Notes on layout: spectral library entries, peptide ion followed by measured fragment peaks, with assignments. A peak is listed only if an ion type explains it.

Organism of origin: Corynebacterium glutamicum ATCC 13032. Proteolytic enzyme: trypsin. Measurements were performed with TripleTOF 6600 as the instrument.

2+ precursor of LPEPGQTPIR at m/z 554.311
768.435 (I=999) y7
671.385 (I=310) y6
897.485 (I=180) y8
385.250 (I=153) y3
211.145 (I=150) b2
183.151 (I=144) a2
175.119 (I=131) y1
368.236 (I=104) y3-NH3
102.056 (I=89) imm(E)
486.309 (I=75) y4
879.469 (I=71) y8-H2O
994.533 (I=69) y9
751.422 (I=63) y7-NH3
384.724 (I=58) y7^2
933.486 (I=43) b9
Est. probability: 99%